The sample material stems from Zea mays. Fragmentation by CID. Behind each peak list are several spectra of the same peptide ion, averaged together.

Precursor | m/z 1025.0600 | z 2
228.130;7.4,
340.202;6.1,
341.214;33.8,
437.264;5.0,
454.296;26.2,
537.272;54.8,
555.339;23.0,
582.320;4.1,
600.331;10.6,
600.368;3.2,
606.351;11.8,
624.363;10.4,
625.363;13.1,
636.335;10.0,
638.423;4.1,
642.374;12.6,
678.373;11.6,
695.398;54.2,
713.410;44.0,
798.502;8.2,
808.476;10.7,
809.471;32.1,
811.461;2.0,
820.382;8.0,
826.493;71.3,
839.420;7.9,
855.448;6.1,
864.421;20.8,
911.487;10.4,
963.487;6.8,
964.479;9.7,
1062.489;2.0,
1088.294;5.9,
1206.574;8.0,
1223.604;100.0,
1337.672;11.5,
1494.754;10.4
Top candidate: NILITSALPYVNNVPHLGN
Certainty: firm, 99%
Chemical formula: C93H149N25O27
Calculated monoisotopic mass: 2048.1055 Da
Explained intensity: 83%
Assigned peaks:
228.130;7.4 (b(2)),
340.202;6.1 (unknown),
341.214;33.8 (b(3)),
437.264;5.0 (b(4)-NH3),
454.296;26.2 (b(4)),
537.272;54.8 (y(5)),
555.339;23.0 (b(5)),
582.320;4.1 (unknown),
600.331;10.6 (unknown),
600.368;3.2 (unknown),
606.351;11.8 (unknown),
624.363;10.4 (b(6)-H2O),
625.363;13.1 (unknown),
636.335;10.0 (y(6)),
638.423;4.1 (unknown),
642.374;12.6 (b(6)),
678.373;11.6 (unknown),
695.398;54.2 (b(7)-H2O),
713.410;44.0 (b(7)),
798.502;8.2 (a(8)),
808.476;10.7 (b(8)-H2O),
809.471;32.1 (b(8)-NH3),
811.461;2.0 (unknown),
820.382;8.0 (unknown),
826.493;71.3 (b(8)),
839.420;7.9 (unknown),
855.448;6.1 (unknown),
864.421;20.8 (y(8)),
911.487;10.4 (y(17)^2+),
963.487;6.8 (y(9)),
964.479;9.7 (unknown),
1062.489;2.0 (unknown),
1088.294;5.9 (unknown),
1206.574;8.0 (y(11)-NH3),
1223.604;100.0 (y(11)),
1337.672;11.5 (unknown),
1494.754;10.4 (y(14))